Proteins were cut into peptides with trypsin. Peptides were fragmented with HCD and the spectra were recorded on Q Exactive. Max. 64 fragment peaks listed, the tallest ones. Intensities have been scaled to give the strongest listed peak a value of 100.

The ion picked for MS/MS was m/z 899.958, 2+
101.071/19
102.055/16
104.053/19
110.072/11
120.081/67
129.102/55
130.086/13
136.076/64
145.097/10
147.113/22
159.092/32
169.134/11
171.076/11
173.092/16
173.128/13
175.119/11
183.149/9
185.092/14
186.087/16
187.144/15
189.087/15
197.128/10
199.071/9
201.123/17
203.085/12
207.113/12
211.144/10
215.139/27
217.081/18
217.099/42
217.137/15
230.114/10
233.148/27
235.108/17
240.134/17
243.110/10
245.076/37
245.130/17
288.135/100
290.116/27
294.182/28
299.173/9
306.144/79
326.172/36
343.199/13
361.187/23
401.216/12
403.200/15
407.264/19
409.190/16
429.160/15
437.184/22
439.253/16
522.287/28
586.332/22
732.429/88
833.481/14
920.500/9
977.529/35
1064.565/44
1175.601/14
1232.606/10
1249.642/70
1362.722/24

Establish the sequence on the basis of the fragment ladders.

With m/z 899.958 and charge 2+, the precursor has a neutral mass of 1797.901 Da.

y ions in order from the C-terminus, measured from water plus a proton (19.018):
y1 147.113: +128.095 = K
y2 294.182: +147.069 = F
y3 407.264: +113.082 = L/I
y4 522.287: +115.023 = D
y6 732.429: +210.142 = a gap that may be L/I + P (this step gives no order)
y7 833.481: +101.052 = T
y8 920.500: +87.019 = S
y9 977.529: +57.029 = G
y10 1064.565: +87.036 = S
y12 1249.642: +185.077 = a gap that may be A + N, or G + Q (this step gives no order)
y13 1362.722: +113.080 = L/I
MH+ - last y ion: 436.19 = residues left unassigned

b ions read from the N-terminal end; the starting point is a proton (1.007):
b2 235.108: +234.101 = a gap that may be A + Y, or F + S, or H + P (this step gives no order)
b3 306.144: +71.036 = A
b4 437.184: +131.040 = M

Together the steps give {234.101}AML{185.077}SGST{210.142}DLFK, with each open stretch written as its mass. Mass does not tell L from I, so L stands for either.

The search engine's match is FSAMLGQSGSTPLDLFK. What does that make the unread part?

Gap 234.101 -> FS (234.100)
Gap 185.077 -> GQ (185.080)
Gap 210.142 -> PL (210.137)
Whole peptide: calculated 1797.897 Da, measured 1797.901.

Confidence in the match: 0.99
Fragment assignments: 147.113: y1 | 294.182: y2 | 407.264: y3 | 522.287: y4 | 732.429: y6 | 833.481: y7 | 920.500: y8 | 977.529: y9 | 1064.565: y10 | 1249.642: y12 | 1362.722: y13 | 235.108: b2 | 306.144: b3 | 437.184: b4 | 129.102: y1-H2O | 130.086: y1-NH3 | 1175.601: y11-NH3 | 1232.606: y12-NH3 | 217.099: b2-H2O | 288.135: b3-H2O | 207.113: a2 | 409.190: a4 | 171.076: internal ST-H2O | 183.149: internal PL-CO | 186.087: internal GQ | 189.087: internal ST | 203.085: internal AM | 211.144: internal PL | 217.137: internal ML-CO | 245.130: internal ML | 290.116: internal SAM | 299.173: internal LGQ | 326.172: internal PLD | 403.200: internal SAML | 439.253: internal PLDL | 101.071: imm. Q | 104.053: imm. M | 120.081: imm. F